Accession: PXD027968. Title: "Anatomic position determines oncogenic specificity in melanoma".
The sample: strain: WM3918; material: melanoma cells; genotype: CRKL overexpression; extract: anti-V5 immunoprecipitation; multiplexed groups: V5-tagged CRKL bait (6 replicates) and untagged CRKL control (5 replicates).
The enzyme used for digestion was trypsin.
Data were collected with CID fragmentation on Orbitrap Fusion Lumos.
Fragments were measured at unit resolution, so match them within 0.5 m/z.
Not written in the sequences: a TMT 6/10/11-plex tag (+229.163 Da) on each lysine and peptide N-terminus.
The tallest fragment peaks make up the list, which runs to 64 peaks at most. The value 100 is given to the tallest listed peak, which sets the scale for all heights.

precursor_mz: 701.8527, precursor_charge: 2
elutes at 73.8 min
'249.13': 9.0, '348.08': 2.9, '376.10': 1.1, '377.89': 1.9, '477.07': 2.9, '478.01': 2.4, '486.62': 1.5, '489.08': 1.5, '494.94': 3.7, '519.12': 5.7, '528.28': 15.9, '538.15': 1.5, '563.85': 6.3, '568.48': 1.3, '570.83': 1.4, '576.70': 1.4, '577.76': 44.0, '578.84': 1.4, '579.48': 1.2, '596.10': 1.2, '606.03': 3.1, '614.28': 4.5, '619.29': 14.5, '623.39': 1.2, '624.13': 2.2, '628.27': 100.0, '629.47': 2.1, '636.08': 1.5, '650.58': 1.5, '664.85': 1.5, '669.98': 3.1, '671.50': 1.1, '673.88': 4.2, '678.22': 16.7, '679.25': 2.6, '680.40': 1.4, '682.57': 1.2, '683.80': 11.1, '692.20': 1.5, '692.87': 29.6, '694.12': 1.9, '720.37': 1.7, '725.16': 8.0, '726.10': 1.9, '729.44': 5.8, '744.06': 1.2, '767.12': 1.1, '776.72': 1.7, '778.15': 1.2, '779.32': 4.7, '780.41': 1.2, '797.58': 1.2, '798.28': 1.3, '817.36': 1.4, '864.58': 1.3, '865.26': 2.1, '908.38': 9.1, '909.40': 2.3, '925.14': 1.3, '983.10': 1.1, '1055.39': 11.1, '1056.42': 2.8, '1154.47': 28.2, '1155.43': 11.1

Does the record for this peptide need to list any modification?
Yes; oxidation on M7.

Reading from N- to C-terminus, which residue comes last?
Glutamate (E)

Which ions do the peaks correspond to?
- y2, 249.13
- y3, 348.08
- y4-18, 477.07
- y5-18, 606.03
- y5, 624.13
- b4, 678.22
- b4 13C, 679.25
- p-18(2+), 692.87
- y6, 725.16
- y6 13C, 726.10
- b5, 779.32
- b5 13C, 780.41
- b6, 908.38
- b6 13C, 909.40
- b7, 1055.39
- b7 13C, 1056.42
- b8, 1154.47
- b8 13C, 1155.43

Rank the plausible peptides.
TFTVTEM[+15.9949]VTE - very strong